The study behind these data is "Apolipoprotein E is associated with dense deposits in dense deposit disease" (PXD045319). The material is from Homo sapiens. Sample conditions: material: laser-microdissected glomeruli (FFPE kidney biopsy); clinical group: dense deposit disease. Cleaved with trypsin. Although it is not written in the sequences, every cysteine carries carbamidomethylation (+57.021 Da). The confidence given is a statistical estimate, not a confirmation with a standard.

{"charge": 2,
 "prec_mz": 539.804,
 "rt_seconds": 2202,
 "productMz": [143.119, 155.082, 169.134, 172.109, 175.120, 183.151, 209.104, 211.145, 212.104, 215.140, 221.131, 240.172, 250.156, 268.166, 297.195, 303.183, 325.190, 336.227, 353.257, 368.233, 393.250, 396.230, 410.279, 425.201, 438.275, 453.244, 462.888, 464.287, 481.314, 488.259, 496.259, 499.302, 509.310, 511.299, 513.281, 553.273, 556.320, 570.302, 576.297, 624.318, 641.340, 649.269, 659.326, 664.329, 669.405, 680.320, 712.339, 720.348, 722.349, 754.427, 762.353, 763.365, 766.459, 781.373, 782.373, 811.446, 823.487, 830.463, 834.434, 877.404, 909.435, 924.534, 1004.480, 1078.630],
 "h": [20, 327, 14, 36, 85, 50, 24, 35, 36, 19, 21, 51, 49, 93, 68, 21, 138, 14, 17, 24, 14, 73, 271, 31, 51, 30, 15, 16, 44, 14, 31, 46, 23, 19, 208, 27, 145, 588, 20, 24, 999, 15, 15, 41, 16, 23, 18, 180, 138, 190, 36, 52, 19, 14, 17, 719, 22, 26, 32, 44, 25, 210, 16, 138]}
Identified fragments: none
Peptide call: not identified